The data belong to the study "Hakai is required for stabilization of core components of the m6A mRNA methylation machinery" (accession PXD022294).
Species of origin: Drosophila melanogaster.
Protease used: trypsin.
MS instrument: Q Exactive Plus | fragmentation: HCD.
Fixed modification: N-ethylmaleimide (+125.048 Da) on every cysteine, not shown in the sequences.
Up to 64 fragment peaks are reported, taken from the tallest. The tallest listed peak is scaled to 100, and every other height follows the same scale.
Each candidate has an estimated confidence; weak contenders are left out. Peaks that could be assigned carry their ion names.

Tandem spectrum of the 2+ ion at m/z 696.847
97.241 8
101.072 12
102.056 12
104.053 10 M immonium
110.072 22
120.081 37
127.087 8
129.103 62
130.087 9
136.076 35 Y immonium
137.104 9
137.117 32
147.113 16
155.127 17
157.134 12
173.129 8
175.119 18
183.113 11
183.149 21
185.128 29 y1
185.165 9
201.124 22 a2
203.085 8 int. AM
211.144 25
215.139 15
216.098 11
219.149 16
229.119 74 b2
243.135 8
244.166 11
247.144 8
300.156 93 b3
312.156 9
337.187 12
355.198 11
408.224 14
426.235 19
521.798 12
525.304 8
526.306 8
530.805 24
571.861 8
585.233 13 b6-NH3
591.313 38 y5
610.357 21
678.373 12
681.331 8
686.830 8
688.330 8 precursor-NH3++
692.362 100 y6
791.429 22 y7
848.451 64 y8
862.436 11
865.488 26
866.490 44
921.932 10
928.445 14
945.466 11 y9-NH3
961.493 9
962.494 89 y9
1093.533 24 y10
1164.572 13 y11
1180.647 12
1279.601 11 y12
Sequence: IDAMNGVTGSYVR(+10)
Match probability: 0.99
Mods: a heavy SILAC label on R13
Formula: C52[13C]6H95N13[15N]4O20S
Monoisotopic mass: 1391.6743 Da
Intensity explained: 48%
Source protein: Phosphoglucomutase 1 (Pgm1, Q9VUY9)
Measured neutral mass: 1391.679 Da
Order not fixed by the main ion series: G9-V12